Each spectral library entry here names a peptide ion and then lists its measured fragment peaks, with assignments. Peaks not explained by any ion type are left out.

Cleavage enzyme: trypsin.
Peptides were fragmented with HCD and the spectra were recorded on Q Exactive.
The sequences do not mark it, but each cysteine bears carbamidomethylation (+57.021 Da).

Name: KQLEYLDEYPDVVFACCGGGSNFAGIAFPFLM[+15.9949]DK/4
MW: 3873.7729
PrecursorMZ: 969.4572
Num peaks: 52
293.113 41 internal EY
312.155 275 internal PDV
321.068 41 internal CC
345.176 82 y3-64
358.162 40 internal LDE
358.212 89 internal PFL
370.245 39 b3
376.151 67 internal YPD
383.694 204 y6(2+)
408.140 61 internal DEY
409.175 225 y3
411.224 127 internal PDVV
457.229 99 y7(2+)
458.260 88 y4-64
499.288 81 b4
505.248 61 internal PFLM[+15.9949]
521.222 64 internal EYLD
522.259 160 y4
558.297 45 internal PDVVF
605.330 42 y5-64
620.275 84 internal PFLM[+15.9949]D
629.333 39 internal PDVVFA
662.351 76 b5
669.328 98 y5
697.828 71 b11(2+)
702.382 417 y6-64
747.362 88 b12(2+)
747.863 97 b12(2+) M+1
766.380 999 y6
775.435 102 b6
796.890 54 b13(2+)
849.450 219 y7-64
890.464 105 b7
913.449 494 y7
920.487 204 y8-64
984.486 565 y8
1019.504 286 b8
1090.595 131 y10-64
1097.570 76 y9
1154.590 354 y10
1161.635 59 y11-64
1164.554 58 b9-18
1165.553 59 b9-18 M+1
1182.568 644 b9
1225.629 157 y11
1394.647 194 b11
1465.716 40 a12
1493.716 195 b12
1592.784 238 b13
1739.854 60 b14
1740.854 73 b14 M+1
1810.887 67 b15
Certainty: high

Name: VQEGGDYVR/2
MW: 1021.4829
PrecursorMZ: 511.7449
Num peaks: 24
72.081 999 V immonium
84.045 75 E-18 immonium
88.040 13 D immonium
101.071 30 Q immonium
102.055 56 E immonium
112.087 16 R-17 immonium
136.076 129 Y immonium
175.119 167 y1
200.139 35 a2
211.108 152 b2-17
228.134 243 b2
230.077 13 internal GGD
240.098 17 internal QE-18
258.109 27 internal QE
274.187 25 y2
437.250 140 y3
453.209 159 b5-18
552.277 23 y4
609.298 20 y5
666.320 240 y6
777.351 54 y7-18
795.363 446 y7
906.394 83 y8-17
923.424 32 y8
Certainty: fairly high